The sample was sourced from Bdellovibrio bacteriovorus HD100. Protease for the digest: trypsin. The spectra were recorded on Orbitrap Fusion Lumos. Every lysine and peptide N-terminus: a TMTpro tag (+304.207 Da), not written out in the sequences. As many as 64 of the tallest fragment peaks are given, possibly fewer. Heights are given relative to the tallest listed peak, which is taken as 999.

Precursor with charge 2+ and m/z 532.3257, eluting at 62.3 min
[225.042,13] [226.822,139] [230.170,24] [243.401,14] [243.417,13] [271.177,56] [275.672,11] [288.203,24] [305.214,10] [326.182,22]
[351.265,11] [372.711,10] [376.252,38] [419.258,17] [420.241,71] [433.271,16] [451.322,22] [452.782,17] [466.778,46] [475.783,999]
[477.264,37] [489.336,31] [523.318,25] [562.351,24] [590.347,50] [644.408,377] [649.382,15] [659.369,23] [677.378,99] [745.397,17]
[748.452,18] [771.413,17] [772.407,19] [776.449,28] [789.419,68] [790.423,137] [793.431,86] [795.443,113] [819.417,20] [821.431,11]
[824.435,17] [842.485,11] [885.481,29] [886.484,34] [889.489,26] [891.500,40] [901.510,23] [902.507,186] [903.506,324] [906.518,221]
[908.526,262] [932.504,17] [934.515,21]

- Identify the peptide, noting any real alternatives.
  1. DGLSVRI (prob. 0.98)

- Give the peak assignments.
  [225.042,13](unknown) [226.822,139](unknown) [230.170,24](unknown) [243.401,14](unknown) [243.417,13](unknown) [271.177,56](y2-NH3+) [275.672,11](unknown) [288.203,24](y2+) [305.214,10](intact tag) [326.182,22](unknown)
[351.265,11](unknown) [372.711,10](unknown) [376.252,38](unknown) [419.258,17](unknown) [420.241,71](b1+) [433.271,16](unknown) [451.322,22](unknown) [452.782,17](unknown) [466.778,46](b6++) [475.783,999](unknown)
[477.264,37](b2+) [489.336,31](unknown) [523.318,25](parent-H2O++) [562.351,24](a3+) [590.347,50](b3+) [644.408,377](y6+) [649.382,15](a4+) [659.369,23](b4-H2O+) [677.378,99](b4+) [745.397,17](unknown)
[748.452,18](a5+) [771.413,17](unknown) [772.407,19](unknown) [776.449,28](b5+) [789.419,68](unknown) [790.423,137](unknown) [793.431,86](unknown) [795.443,113](unknown) [819.417,20](unknown) [821.431,11](unknown)
[824.435,17](unknown) [842.485,11](unknown) [885.481,29](unknown) [886.484,34](unknown) [889.489,26](unknown) [891.500,40](unknown) [901.510,23](unknown) [902.507,186](unknown) [903.506,324](unknown) [906.518,221](unknown)
[908.526,262](unknown) [932.504,17](unknown) [934.515,21](unknown)